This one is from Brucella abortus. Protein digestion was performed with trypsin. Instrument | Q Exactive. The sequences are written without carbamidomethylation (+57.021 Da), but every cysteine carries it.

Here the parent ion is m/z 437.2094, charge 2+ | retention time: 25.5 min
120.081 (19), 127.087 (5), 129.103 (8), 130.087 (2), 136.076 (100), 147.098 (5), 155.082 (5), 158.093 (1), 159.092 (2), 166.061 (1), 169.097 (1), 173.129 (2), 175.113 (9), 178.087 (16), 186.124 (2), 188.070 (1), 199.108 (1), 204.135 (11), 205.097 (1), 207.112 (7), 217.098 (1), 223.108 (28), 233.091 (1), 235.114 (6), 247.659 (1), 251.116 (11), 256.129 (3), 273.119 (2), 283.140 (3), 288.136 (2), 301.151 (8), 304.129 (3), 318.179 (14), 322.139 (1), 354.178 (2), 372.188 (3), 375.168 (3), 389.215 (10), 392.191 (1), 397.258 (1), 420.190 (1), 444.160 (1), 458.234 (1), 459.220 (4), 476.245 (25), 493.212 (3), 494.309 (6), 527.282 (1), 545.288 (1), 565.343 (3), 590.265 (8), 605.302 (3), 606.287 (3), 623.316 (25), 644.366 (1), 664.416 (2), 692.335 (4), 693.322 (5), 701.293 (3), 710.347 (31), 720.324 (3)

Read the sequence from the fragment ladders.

Precursor record: m/z 437.2094 | charge 2+ | neutral mass 872.404 Da.

y series, C-terminal end first, starting from the mass of water plus a proton (19.018):
y2 204.135: +185.117 = a gap, perhaps G + K
y3 318.179: +114.044 = N
y4 389.215: +71.036 = A
y5 476.245: +87.030 = S
y6 623.316: +147.071 = F
y7 710.347: +87.031 = S
What is left from the last y ion to MH+: 163.06 = Y

Reading, N- to C-terminus: YSFSAN(185.117 Da) (unresolved stretches are given as masses).

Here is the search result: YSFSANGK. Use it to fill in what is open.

Gap 185.117 -> GK (185.116)
Total: 872.403 Da calculated, 872.404 Da from the precursor.

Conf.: 99%
What each peak is:
  120.081 immonium F
  129.103 y1-H2O
  130.087 y1-NH3
  136.076 immonium Y
  186.124 y2-H2O
  204.135 y2
  223.108 a2
  233.091 b2-H2O
  273.119 SAN internal
  301.151 y3-NH3
  304.129 SFS-H2O internal
  318.179 y3
  322.139 SFS internal
  372.188 y4-NH3
  389.215 y4
  420.190 FSAN internal
  458.234 y5-H2O
  459.220 y5-NH3
  476.245 y5
  605.302 y6-H2O
  606.287 y6-NH3
  623.316 y6
  692.335 y7-H2O
  693.322 y7-NH3
  710.347 y7